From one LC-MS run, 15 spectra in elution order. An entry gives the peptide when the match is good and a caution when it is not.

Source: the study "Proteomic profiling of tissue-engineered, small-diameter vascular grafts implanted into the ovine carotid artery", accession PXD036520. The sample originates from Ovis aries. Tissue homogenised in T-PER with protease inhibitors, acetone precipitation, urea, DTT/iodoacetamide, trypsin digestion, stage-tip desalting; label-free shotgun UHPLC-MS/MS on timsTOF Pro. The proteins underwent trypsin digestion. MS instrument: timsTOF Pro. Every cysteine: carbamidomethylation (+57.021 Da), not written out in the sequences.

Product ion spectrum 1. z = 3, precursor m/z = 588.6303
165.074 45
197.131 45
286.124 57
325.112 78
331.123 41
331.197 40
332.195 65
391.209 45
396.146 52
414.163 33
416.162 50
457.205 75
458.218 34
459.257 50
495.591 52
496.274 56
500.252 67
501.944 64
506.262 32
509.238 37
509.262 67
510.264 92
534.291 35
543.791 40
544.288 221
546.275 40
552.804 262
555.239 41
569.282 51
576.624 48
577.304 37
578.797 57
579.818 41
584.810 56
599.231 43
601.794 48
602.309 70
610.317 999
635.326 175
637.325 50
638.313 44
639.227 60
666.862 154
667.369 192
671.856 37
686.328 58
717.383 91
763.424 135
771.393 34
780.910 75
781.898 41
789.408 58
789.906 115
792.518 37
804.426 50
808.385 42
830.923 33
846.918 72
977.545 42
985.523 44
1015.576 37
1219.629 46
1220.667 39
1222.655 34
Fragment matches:
534.291,y5
635.326,y6 +T
763.424,y7 +K
552.804,y10++ +QNV
1219.629,y11 +N[Deamidated]
610.317,y11++
666.862,y12++ +I
717.383,y13++ +T
789.408,y15++ +GS
846.918,y16++ +D
331.123,b4
543.791,y10-H2O++
544.288,y10-NH3++
601.794,y11-NH3++
780.910,y15-NH3++
414.163,b5-H2O
331.197,internal KTT
457.205,internal N[Deamidated]QNV
459.257,internal KTTQ
667.369,y12++ M+1
Possible sequences:
- ADGSTIN[Deamidated]QNVKTTQASK, probability 90%
Modified residues: deamidation on N7
Chemical formula: C71H122N22O30
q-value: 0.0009
Measured neutral mass: 1762.869 Da

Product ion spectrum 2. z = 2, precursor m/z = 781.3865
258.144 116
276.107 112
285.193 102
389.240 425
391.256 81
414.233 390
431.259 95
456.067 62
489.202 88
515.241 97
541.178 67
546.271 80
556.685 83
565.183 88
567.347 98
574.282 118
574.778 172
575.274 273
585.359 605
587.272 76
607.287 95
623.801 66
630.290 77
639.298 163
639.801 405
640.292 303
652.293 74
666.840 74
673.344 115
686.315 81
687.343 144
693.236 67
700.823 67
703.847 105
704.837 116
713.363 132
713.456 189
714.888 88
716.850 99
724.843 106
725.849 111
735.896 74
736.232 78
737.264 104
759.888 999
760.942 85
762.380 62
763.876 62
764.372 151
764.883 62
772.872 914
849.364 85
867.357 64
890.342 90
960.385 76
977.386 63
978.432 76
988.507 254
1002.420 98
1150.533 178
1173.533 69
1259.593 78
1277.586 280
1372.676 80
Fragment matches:
389.240,y3 +LEK
585.359,y5 +PV
713.456,y6 +K
988.507,y8 +CD
574.778,y9++ +C
1277.586,y10 +E
639.298,y10++
724.843,y11++ +K[Carbamyl]
285.193,b2 +LK[Carbamyl]
414.233,b3 +E
1173.533,b9
587.272,b9++
258.144,y2-H2O
567.347,y5-H2O
1259.593,y10-H2O
630.290,y10-H2O++
960.385,b7-NH3
772.872,prec-NH3++
Possible sequences:
- LK[Carbamyl]ECCDKPVLEK, probability 85%
- [Carbamyl]-LKECCDKPVLEK, probability 5%
Modified residues: carbamylation on K2
Chemical formula: C65H112N18O22S2
Measured neutral mass: 1560.758 Da

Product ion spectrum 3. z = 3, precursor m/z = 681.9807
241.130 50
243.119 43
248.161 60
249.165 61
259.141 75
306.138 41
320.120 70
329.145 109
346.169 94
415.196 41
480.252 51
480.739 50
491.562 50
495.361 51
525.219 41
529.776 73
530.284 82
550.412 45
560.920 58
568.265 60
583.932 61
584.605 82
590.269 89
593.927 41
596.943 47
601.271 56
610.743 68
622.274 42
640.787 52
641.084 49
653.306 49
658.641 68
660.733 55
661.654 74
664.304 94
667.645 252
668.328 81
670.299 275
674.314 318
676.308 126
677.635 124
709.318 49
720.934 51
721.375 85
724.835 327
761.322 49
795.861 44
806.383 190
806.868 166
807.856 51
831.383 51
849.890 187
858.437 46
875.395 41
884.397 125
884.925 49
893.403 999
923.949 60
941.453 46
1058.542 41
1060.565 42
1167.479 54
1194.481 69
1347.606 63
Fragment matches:
248.161,y2 +TK
721.375,y7
858.437,y8 +H
480.252,y9++ +T
1058.542,y10 +V
529.776,y10++
1347.606,y12 +CE
674.314,y12++
724.835,y13++ +T
806.383,y14++ +Y
849.890,y15++ +S
893.403,y16++ +S
259.141,b2 +SK[Carbamyl]
346.169,b3 +S
941.453,y9-H2O
884.397,y16-H2O++
241.130,b2-H2O
329.145,b3-NH3
415.196,b4-H2O
676.308,prec-NH3+++
Possible sequences:
- SK[Carbamyl]SSYTCEVTHEGSTVTK, probability 65%
- [Carbamyl]-SKSSYTCEVTHEGSTVTK, probability 25%
Measured neutral mass: 2042.920 Da

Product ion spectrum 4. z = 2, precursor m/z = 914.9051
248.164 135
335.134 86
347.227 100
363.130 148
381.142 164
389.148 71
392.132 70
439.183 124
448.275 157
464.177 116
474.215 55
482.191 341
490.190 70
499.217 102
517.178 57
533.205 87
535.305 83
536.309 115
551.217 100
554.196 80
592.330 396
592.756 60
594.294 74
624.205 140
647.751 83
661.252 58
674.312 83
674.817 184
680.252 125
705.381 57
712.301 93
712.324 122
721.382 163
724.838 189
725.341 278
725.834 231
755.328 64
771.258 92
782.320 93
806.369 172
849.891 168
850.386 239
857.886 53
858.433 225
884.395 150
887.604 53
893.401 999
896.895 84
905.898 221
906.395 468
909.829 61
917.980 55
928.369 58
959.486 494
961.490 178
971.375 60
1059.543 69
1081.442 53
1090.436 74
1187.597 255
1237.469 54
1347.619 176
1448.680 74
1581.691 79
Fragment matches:
248.164,y2 +TK
347.227,y3 +V
448.275,y4 +T
535.305,y5 +S
592.330,y6 +G
721.382,y7 +E
858.433,y8 +H
959.486,y9 +T
1187.597,y11 +EV
594.294,y11++
1347.619,y12 +C
674.312,y12++
1448.680,y13 +T
724.838,y13++
806.369,y14++ +Y
849.891,y15++ +S
381.142,b3 +[Carbamyl]-SSY
482.191,b4 +T
771.258,b6 +CE
971.375,b8 +VT
1237.469,b10 +HE
647.751,b11++ +G
363.130,b3-H2O
464.177,b4-H2O
624.205,b5-H2O
1090.436,b9-H2O
782.320,b14-H2O++
905.898,prec-H2O++
906.395,prec-NH3++
389.148,internal CEV
725.341,y13++ M+1
850.386,y15++ M+1
Possible sequences:
- [Carbamyl]-SSYTCEVTHEGSTVTK, probability 90%
Modified residues: carbamylation on the N-terminus
Chemical formula: C74H117N21O31S
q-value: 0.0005
Measured neutral mass: 1827.796 Da

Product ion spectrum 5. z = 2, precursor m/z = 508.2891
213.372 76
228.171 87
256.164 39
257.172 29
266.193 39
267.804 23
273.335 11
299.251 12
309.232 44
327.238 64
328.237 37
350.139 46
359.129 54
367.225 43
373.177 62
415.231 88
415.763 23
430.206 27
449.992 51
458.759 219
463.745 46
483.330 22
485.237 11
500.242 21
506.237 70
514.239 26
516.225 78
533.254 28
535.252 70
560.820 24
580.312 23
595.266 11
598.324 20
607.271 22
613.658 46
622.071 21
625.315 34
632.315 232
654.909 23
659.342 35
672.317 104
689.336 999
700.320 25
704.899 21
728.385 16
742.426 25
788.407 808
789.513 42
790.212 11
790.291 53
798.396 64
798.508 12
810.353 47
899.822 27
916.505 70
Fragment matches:
533.254,y5
632.315,y6 +V
689.336,y7 +G
788.407,y8 +V
916.505,y9 +K
458.759,y9++
228.171,b2 +VK
327.238,b3 +V
483.330,b5 +GV
516.225,y5-NH3
672.317,y7-NH3
309.232,b3-H2O
256.164,internal VGV
Possible sequences:
- VKVGVN[Ammonia-loss]GFGR, probability 70%
Measured neutral mass: 1014.564 Da

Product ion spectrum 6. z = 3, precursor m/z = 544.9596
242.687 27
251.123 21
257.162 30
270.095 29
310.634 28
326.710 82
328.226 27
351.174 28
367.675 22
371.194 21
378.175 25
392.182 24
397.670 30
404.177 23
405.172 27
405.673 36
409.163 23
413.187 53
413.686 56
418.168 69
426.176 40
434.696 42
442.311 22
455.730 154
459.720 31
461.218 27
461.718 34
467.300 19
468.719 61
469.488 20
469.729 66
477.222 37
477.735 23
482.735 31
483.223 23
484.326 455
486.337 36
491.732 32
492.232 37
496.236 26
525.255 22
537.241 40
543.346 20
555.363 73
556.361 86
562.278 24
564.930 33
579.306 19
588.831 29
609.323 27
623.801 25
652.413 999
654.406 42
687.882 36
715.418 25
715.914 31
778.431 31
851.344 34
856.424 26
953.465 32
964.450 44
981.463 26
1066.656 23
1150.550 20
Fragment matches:
484.326,y4
555.363,y5 +A
652.413,y6 +P
326.710,y6++
715.418,y13++
434.696,b7++
981.463,b8 +L
623.801,b11++ +PAP
257.162,y2-NH3
467.300,y4-NH3
397.670,b6-NH3++
851.344,b7-NH3
426.176,b7-NH3++
953.465,a8
715.914,y13++ M+1
Possible sequences:
- [Carbamyl]-CKVHNEGLPAPIVR, probability 35%
Measured neutral mass: 1631.857 Da

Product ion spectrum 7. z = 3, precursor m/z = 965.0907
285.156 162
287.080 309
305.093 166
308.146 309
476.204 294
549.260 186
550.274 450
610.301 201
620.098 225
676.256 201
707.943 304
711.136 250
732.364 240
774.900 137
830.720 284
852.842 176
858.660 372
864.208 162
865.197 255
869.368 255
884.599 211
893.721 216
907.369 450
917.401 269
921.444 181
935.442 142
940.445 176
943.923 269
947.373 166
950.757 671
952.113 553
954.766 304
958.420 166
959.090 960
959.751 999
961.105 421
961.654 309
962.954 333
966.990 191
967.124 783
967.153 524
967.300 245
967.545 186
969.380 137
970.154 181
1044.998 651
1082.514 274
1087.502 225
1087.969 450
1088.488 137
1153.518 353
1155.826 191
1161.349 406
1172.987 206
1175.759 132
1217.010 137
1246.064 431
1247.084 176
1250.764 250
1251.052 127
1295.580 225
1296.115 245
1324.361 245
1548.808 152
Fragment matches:
549.260,y4
1082.514,y9
610.301,y10++ +H
940.445,y16++
305.093,b2 +[Carbamyl]-TC
1172.987,b21++
287.080,b2-H2O
959.090,prec-H2O+++
Possible sequences:
- [Carbamyl]-TCVADESHAGCDKSLHTLFGDELCK, probability 40%
Measured neutral mass: 2892.250 Da

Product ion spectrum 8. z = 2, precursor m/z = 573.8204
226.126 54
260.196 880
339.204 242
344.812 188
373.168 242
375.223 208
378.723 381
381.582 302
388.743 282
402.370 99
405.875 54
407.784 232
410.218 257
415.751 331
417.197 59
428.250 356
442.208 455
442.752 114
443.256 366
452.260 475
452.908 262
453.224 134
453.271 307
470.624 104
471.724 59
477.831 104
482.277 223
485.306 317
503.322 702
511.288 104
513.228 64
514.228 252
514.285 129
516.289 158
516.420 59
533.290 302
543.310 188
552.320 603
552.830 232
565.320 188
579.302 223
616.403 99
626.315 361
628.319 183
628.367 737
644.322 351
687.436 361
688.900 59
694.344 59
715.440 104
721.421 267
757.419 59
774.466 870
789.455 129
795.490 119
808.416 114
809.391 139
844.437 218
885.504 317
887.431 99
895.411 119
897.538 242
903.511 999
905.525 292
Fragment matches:
260.196,y2 +LK
375.223,y3 +D
503.322,y4 +K
616.403,y5 +L
687.436,y6 +A
774.466,y7 +S
903.511,y8 +E
452.260,y8++
373.168,b3 +[Carbamyl]-SLE
644.322,b6 +SAL
887.431,b8 +KD
485.306,y4-H2O
885.504,y8-H2O
443.256,y8-H2O++
513.228,b5-H2O
626.315,b6-H2O
428.250,internal ALKD
Possible sequences:
- [Carbamyl]-SLESALKDLK, probability 85%
Modified residues: carbamylation on the N-terminus
Chemical formula: C49H87N13O18
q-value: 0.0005
Measured neutral mass: 1145.626 Da

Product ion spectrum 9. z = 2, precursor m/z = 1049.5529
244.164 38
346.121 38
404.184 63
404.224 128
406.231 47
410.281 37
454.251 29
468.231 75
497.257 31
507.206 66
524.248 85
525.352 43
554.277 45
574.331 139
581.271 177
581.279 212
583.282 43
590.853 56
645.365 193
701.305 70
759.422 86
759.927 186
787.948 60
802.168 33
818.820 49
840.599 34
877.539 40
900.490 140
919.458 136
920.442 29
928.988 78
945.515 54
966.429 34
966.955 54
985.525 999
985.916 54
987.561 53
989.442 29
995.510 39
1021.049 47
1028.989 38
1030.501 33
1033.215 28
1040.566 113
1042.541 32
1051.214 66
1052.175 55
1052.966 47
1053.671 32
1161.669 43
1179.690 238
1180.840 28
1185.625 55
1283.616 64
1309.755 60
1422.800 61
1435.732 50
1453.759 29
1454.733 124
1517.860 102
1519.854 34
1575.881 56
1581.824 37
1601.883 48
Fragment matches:
404.224,y4
574.331,y6 +GL
645.365,y7 +A
1179.690,y13
1517.860,y17
759.422,y17++
787.948,y18++ +G
900.490,y20++ +PQ
928.988,y21++ +G
985.525,y22++ +P[Oxidation]
1021.049,y23++ +A
524.248,b6
581.271,b7 +G
1283.616,b15
1453.759,b17 +GI
1581.824,b19 +AG
1161.669,y13-H2O
1435.732,b17-H2O
1040.566,prec-H2O++
Possible sequences:
- GAP[Oxidation]GPQGPP[Oxidation]GAPGPLGIAGLTGAR, probability 70%
Measured neutral mass: 2097.091 Da

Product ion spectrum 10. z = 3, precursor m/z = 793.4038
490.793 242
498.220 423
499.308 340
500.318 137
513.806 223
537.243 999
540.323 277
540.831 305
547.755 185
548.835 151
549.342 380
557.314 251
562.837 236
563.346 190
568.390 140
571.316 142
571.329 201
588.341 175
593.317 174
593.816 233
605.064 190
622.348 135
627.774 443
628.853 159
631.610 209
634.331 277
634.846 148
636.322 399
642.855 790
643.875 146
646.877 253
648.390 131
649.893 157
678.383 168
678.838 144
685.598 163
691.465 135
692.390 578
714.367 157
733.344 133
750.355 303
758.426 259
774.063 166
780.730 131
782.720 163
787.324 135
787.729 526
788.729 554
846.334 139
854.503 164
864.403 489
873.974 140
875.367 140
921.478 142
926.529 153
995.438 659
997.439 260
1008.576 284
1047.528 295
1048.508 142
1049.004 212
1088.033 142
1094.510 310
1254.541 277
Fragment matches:
537.243,y4
636.322,y5 +V
750.355,y6 +N
864.403,y7 +N
995.438,y8 +M
498.220,y8++
1094.510,y9 +V
547.755,y9++
1254.541,y10 +C
627.774,y10++
1047.528,y18++
714.367,b6
926.529,b8 +LV
562.837,b10++ +VV
642.855,b11++ +C
692.390,b12++ +V
921.478,b16++
733.344,y6-NH3
1008.576,b9-NH3
634.331,b11-NH3++
787.729,prec-NH3+++
Possible sequences:
- [Carbamyl]-KLEDGKLVVVCVMNNVTCTR, probability 60%
- K[Carbamyl]LEDGKLVVVCVMNNVTCTR, probability 15%
Measured neutral mass: 2377.190 Da

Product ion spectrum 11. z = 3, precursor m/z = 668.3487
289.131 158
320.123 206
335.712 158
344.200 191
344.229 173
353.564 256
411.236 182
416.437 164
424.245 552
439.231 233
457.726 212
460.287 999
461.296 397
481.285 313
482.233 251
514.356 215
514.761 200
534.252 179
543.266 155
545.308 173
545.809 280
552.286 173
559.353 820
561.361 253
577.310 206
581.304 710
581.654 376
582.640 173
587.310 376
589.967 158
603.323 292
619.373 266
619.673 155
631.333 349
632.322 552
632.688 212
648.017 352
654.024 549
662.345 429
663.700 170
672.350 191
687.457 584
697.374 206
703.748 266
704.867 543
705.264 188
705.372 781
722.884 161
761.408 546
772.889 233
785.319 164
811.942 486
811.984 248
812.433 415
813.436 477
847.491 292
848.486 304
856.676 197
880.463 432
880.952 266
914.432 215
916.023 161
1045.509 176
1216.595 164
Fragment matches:
460.287,y4
559.353,y5 +V
687.457,y6 +K
344.229,y6++
847.491,y7 +C
424.245,y7++
545.308,y9++ +EL
631.333,y11++ +GD
704.867,y12++ +F
761.408,y13++ +L
811.942,y14++ +T
880.463,y15++ +H
587.310,y15+++
482.233,b4
914.432,b8
457.726,b8++
335.712,y6-NH3++
577.310,b5-H2O
662.345,prec-H2O+++
320.123,internal FGD
705.372,y12++ M+1
Possible sequences:
- [Carbamyl]-SLHTLFGDELCKVATLR, probability 55%
Measured neutral mass: 2002.024 Da

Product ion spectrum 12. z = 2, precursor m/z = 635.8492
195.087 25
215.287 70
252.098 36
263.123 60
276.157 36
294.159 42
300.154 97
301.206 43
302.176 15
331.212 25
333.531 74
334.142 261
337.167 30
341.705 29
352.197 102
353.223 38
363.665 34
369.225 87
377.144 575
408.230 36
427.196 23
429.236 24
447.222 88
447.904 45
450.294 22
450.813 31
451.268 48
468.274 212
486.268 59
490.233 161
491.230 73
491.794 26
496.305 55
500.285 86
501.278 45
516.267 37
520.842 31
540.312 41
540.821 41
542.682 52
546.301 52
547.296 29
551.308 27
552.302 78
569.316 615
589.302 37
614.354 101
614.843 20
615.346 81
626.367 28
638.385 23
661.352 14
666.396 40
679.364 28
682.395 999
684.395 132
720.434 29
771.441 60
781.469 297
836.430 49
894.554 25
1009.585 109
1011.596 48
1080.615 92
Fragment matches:
331.212,y3 +VGR
468.274,y4 +H
569.316,y5 +T
682.395,y6 +L
341.705,y6++
781.469,y7 +V
894.554,y8 +L
1009.585,y9 +D
1080.615,y10 +A
540.821,y10++
377.144,b3 +[Carbamyl]-FAD
490.233,b4 +L
589.302,b5 +V
551.308,y5-H2O
276.157,y5-H2O++
294.159,internal HVG
300.154,internal ADL
352.197,internal LTH
451.268,internal VLTH
Possible sequences:
- [Carbamyl]-FADLVLTHVGR, probability 90%
Modified residues: carbamylation on the N-terminus
Chemical formula: C57H91N17O16
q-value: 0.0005
Measured neutral mass: 1269.684 Da

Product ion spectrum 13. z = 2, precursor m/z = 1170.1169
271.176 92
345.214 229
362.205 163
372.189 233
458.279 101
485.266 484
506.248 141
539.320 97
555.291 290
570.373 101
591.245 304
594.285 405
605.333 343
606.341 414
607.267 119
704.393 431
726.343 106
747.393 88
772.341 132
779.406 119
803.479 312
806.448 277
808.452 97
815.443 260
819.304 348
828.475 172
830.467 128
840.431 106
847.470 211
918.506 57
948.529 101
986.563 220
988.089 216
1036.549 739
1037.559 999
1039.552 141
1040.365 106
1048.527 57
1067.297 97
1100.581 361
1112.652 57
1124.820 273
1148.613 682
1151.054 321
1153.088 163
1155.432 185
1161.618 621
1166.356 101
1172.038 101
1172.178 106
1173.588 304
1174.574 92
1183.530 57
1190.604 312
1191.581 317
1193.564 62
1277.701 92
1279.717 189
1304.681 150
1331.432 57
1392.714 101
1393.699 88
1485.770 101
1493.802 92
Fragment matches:
362.205,y3 +SQK
594.285,y5 +TM
840.431,y7 +FV
1036.549,y9 +PV
1277.701,y11 +QI
1392.714,y12 +D
271.176,b2 +VK[Carbamyl]
485.266,b4 +DV
747.393,b6 +YV
1190.604,b10
828.475,b7-H2O
1173.588,b10-NH3
815.443,b14-NH3++
1161.618,prec-NH3++
Possible sequences:
- VK[Carbamyl]DVYVVTDQIPVFVTMSQK, probability 45%
- [Carbamyl]-VKDVYVVTDQIPVFVTMSQK, probability 30%
Measured neutral mass: 2338.219 Da

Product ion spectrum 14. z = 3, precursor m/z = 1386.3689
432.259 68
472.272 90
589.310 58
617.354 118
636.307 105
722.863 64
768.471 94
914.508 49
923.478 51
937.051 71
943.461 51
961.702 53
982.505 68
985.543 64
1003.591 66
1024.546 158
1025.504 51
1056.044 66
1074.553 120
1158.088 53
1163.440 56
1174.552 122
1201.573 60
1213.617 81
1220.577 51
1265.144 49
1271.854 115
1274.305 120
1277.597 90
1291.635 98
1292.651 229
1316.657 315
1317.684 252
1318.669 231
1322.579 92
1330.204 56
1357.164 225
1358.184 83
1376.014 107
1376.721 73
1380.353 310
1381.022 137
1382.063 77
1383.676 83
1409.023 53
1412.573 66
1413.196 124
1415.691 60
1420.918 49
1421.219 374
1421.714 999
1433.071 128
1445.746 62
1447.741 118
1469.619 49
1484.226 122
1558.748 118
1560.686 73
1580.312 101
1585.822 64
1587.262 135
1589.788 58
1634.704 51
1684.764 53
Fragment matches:
432.259,y3 +WVK
1316.657,y11
722.863,y12++ +Q
1265.144,y22++
1415.691,y25++ +GDE
472.272,b4
914.508,b8
985.543,b9 +A
1056.044,b21++
1357.164,b26++
1421.219,b27++ +Q
1291.635,b25-H2O++
1380.353,prec-H2O+++
1421.714,b27++ M+1
Possible sequences:
- ETLKELSLAGN[Deamidated]GLGDEGAQLLCESLLQPGCQLESLWVK, probability 45%
Measured neutral mass: 4156.085 Da

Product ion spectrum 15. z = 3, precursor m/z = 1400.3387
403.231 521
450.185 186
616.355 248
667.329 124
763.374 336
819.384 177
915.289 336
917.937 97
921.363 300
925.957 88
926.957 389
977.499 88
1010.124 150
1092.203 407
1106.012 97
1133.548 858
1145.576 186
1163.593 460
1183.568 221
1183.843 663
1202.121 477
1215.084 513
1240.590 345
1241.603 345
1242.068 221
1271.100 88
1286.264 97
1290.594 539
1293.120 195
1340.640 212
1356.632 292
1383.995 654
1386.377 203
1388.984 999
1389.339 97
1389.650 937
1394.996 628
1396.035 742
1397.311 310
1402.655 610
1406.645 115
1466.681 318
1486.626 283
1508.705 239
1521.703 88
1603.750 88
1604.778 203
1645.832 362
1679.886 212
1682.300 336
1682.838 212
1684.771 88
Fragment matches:
403.231,y3 +EVR
977.499,y8
1163.593,y9 +W
763.374,y12++ +QFS
925.957,y15++ +PEV
1240.590,y21++
1682.300,y29++
1145.576,y9-H2O
1508.705,y12-NH3
Possible sequences:
- DSLM[Oxidation]ITGTPEVTCVVVDVGQDDPEVQFSWFVDNVEVR selected as M+1, probability 35%
- DSLMITGTP[Oxidation]EVTCVVVDVGQDDPEVQFSWFVDNVEVR selected as M+1, probability 10%
Measured neutral mass: 4197.994 Da (M+1 peak)